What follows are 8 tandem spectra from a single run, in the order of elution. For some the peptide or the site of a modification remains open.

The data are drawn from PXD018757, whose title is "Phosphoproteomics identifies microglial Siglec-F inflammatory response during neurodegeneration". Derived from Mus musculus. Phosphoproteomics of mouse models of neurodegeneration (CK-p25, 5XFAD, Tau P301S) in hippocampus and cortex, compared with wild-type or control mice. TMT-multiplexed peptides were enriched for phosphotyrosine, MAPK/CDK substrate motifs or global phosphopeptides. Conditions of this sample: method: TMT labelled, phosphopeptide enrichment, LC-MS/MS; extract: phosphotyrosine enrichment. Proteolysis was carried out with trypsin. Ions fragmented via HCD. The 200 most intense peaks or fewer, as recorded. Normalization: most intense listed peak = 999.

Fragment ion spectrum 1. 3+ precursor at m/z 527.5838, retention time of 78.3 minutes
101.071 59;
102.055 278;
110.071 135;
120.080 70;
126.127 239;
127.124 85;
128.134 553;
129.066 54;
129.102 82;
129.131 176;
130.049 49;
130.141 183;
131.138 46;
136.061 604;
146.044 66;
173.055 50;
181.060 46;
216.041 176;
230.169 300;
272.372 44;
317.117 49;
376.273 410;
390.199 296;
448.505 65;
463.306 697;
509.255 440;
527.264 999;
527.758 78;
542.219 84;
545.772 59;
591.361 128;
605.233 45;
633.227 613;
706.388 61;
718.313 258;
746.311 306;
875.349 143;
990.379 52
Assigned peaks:
  101.071 int(GA-CO)
  102.055 immonium E
  126.127 tag reporter
  127.124 tag reporter
  128.134 tag reporter
  129.066 int(GA)
  129.131 tag reporter
  130.141 tag reporter
  131.138 tag reporter
  173.055 int(DG)
  216.041 immonium Y(ph)
  230.169 cleaved tag
  376.273 y1
  390.199 b1
  463.306 y2
  591.361 y4
  605.233 a2
  633.227 b2
  706.388 y5
  718.313 a3
  746.311 b3
  875.349 b4
  990.379 b5
Assignment: [TMT6plex]-C[Carbamidomethyl]Y[Phospho]LEDGASK[TMT6plex]
Conf.: firm
Modified residues: a TMT 6/10/11-plex tag on the N-terminus, carbamidomethylation on C1, phosphorylation on Y2 and a TMT 6/10/11-plex tag on K9

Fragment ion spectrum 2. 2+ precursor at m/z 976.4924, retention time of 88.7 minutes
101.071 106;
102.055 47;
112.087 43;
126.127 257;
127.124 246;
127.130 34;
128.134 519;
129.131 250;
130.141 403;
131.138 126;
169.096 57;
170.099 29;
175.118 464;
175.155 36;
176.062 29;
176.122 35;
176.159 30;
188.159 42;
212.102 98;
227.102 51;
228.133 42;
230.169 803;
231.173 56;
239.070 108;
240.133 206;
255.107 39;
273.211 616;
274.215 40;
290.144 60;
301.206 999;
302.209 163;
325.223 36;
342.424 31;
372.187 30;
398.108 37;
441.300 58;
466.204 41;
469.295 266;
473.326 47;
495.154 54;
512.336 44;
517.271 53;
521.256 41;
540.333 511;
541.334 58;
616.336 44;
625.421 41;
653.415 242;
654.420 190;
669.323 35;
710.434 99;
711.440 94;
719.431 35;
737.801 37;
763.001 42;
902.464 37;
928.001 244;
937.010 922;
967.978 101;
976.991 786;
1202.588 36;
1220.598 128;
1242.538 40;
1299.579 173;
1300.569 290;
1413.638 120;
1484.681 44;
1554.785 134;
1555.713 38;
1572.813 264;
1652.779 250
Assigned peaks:
  101.071 immonium Q
  112.087 immonium R-NH3
  126.127 tag reporter
  127.124 tag reporter
  127.130 tag reporter
  128.134 tag reporter
  129.131 tag reporter
  130.141 tag reporter
  131.138 tag reporter
  169.096 int(PA)
  175.118 y1
  176.122 y1 iso1
  228.133 int(VQ)
  230.169 cleaved tag
  231.173 cleaved tag iso1
  240.133 int(PAA)
  273.211 a1
  274.215 a1 iso1
  290.144 y2
  301.206 b1
  302.209 b1 iso1
  372.187 y3-NH3
  398.108 int(GPY[Phospho])
  441.300 a3
  469.295 b3
  512.336 a4
  517.271 y4
  540.333 b4
  541.334 b4 iso1
  616.336 y5
  625.421 a5
  653.415 b5
  654.420 b5 iso1
  710.434 b6
  902.464 y8
  967.978 precursor-NH3++
  1242.538 y10
Assignment: [TMT6plex]-APAAIGPY[Phospho]SQAVQVDR
Conf.: firm
Modified residues: a TMT 6/10/11-plex tag on the N-terminus and phosphorylation on Y8

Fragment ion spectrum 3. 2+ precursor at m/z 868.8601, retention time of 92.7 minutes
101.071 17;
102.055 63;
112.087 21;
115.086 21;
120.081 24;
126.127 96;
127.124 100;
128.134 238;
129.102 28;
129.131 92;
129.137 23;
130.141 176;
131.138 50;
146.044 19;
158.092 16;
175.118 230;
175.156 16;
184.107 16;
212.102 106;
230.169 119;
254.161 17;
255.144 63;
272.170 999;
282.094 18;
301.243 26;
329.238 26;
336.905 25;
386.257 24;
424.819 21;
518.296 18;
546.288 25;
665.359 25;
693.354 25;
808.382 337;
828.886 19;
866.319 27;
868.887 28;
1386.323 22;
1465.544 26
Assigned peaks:
  112.087 immonium R-NH3
  120.081 immonium F
  126.127 tag reporter
  127.124 tag reporter
  128.134 tag reporter
  129.131 tag reporter
  129.137 tag reporter
  130.141 tag reporter
  131.138 tag reporter
  158.092 y1-NH3
  175.118 y1
  230.169 cleaved tag
  254.161 y2-H2O
  255.144 y2-NH3
  272.170 y2
  301.243 a1
  329.238 b1
  386.257 b2
  518.296 a3
  546.288 b3
  665.359 a4
  693.354 b4
  808.382 b5
  1465.544 b10
Assignment: [TMT6plex]-VGC[Carbamidomethyl]FDPY[Phospho]SDDPR
Conf.: good
Lower-ranked matches: [TMT6plex]-VGC[Carbamidomethyl]FDPYS[Phospho]DDPR [speculative]
The doubt is over which residue is modified.
Modified residues: a TMT 6/10/11-plex tag on the N-terminus, carbamidomethylation on C3 and phosphorylation on Y7

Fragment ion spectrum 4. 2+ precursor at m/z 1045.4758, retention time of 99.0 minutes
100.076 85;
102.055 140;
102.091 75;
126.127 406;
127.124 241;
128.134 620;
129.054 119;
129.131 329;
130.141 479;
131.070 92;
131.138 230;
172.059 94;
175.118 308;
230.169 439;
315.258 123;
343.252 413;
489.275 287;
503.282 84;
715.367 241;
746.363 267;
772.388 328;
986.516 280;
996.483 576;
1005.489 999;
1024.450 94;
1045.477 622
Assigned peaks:
  102.055 immonium E
  126.127 tag reporter
  127.124 tag reporter
  128.134 tag reporter
  129.131 tag reporter
  130.141 tag reporter
  131.138 tag reporter
  175.118 y1
  230.169 cleaved tag
  315.258 a1
  343.252 b1
  489.275 y5
  503.282 b2
  715.367 y7
  746.363 b4
  772.388 y8
  986.516 y10
  996.483 precursor-H3PO4++
Assignment: [TMT6plex]-LC[Carbamidomethyl]QDY[Phospho]DTIGPEGGSLR
Conf.: good
Lower-ranked matches: [TMT6plex]-LC[Carbamidomethyl]QDYDT[Phospho]IGPEGGSLR [speculative]
The doubt is over which residue is modified.
Modified residues: a TMT 6/10/11-plex tag on the N-terminus, carbamidomethylation on C2 and phosphorylation on Y5

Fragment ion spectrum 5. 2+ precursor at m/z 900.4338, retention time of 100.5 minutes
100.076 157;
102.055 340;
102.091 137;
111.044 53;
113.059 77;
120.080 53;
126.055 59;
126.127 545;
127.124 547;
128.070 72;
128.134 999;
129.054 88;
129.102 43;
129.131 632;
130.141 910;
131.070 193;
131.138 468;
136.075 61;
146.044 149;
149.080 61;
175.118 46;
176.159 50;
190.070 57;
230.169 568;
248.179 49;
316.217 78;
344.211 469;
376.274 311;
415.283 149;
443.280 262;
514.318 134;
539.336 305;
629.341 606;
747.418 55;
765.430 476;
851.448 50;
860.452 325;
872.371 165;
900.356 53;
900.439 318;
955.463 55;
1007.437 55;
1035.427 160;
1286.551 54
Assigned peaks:
  102.055 immonium E
  126.127 tag reporter
  127.124 tag reporter
  128.134 tag reporter
  129.131 tag reporter
  130.141 tag reporter
  131.138 tag reporter
  136.075 immonium Y
  230.169 cleaved tag
  316.217 a1
  344.211 b1
  376.274 y1
  415.283 a2
  443.280 b2
  514.318 b3
  539.336 y2
  629.341 b4
  747.418 y4-H2O
  765.430 y4
  851.448 precursor-H3PO4++
  872.371 b5
  1007.437 a6
  1035.427 b6
  1286.551 y7
Assignment: [TMT6plex]-NVADY[Phospho]YPEYK[TMT6plex]
Conf.: firm
Modified residues: a TMT 6/10/11-plex tag on the N-terminus, phosphorylation on Y5 and a TMT 6/10/11-plex tag on K10

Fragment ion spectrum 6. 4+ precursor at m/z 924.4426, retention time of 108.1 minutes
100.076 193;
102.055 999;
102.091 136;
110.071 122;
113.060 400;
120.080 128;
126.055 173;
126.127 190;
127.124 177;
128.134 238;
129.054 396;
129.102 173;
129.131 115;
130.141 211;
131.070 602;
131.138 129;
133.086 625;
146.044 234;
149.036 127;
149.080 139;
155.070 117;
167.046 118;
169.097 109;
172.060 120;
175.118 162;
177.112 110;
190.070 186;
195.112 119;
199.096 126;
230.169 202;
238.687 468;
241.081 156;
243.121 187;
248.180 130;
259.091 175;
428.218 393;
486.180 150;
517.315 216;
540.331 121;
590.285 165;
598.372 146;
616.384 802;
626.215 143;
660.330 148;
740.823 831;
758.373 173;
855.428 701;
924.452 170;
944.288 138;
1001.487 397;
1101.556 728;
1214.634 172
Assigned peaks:
  102.055 immonium E
  126.127 tag reporter
  127.124 tag reporter
  128.134 tag reporter
  129.131 tag reporter
  130.141 tag reporter
  131.138 tag reporter
  169.097 int(PA)
  175.118 y1
  195.112 int(PP)
  230.169 cleaved tag
  428.218 y9++
  486.180 int(PGSED)
  517.315 b3
  590.285 y6
  598.372 b4-H2O
  616.384 b4
  626.215 int(PPY[Phospho]ST)
  740.823 y14++
  758.373 y8
  855.428 y9
  1101.556 b9
  1214.634 b10
Assignment: [TMT6plex]-SLSVPGSEDIPPPPTTSPPEPPY[Phospho]STPPAPSSSGR
Conf.: good
Modified residues: a TMT 6/10/11-plex tag on the N-terminus and phosphorylation on Y23

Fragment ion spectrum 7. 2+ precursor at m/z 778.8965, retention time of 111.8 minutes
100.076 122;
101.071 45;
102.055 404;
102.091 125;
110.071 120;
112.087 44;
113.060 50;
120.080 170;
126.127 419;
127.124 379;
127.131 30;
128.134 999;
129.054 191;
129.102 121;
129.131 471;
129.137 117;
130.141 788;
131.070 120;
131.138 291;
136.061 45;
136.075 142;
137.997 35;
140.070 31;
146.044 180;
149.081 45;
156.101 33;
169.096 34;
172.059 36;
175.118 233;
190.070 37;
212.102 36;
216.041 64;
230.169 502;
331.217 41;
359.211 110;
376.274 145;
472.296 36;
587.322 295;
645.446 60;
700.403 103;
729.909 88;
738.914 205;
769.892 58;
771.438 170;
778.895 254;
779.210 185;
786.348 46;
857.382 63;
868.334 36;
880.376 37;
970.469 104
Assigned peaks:
  102.055 immonium E
  112.087 immonium R-NH3
  126.127 tag reporter
  127.124 tag reporter
  127.131 tag reporter
  128.134 tag reporter
  129.131 tag reporter
  129.137 tag reporter
  130.141 tag reporter
  131.138 tag reporter
  136.075 immonium Y
  175.118 y1
  216.041 immonium Y(ph)
  230.169 cleaved tag
  331.217 a1
  359.211 b1
  472.296 b2
  587.322 b3
  700.403 b4
  729.909 precursor-H3PO4++
  769.892 precursor-H2O++
  771.438 b5
  778.895 precursor++
  786.348 y6
  857.382 y7
  970.469 y8
Assignment: [TMT6plex]-ELDLAPY[Phospho]GTLR
Conf.: firm
Modified residues: a TMT 6/10/11-plex tag on the N-terminus and phosphorylation on Y7

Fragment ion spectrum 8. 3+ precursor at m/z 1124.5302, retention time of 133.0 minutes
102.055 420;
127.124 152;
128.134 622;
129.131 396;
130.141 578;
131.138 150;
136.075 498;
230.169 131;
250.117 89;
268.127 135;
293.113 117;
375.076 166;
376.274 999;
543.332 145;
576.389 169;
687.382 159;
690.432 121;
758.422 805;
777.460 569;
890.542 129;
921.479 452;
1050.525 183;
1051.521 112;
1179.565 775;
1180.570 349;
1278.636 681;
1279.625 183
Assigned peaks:
  102.055 immonium E
  127.124 tag reporter
  128.134 tag reporter
  129.131 tag reporter
  130.141 tag reporter
  131.138 tag reporter
  136.075 immonium Y
  230.169 cleaved tag
  293.113 int(YE)
  375.076 int(MY[Phospho])
  376.274 y1
  543.332 b3
  576.389 y3
  687.382 b5
  690.432 y4
  758.422 b6
  777.460 y5
  890.542 y6
  921.479 b7
  1050.525 b8
  1051.521 b8 iso1
  1179.565 b9
  1180.570 b9 iso1
  1278.636 b10
Assignment: [TMT6plex]-LAEGSAYEEVPTSVMY[Phospho]SENDISNSIK[TMT6plex]
Conf.: tentative
Lower-ranked matches: [TMT6plex]-LAEGSAYEEVPTSVMYS[Phospho]ENDISNSIK[TMT6plex] [speculative]; [TMT6plex]-LAEGSAYEEVPTS[Phospho]VMYSENDISNSIK[TMT6plex] [speculative]; [TMT6plex]-LAEGSAYEEVPT[Phospho]SVMYSENDISNSIK[TMT6plex] [speculative]
The doubt is over which residue is modified.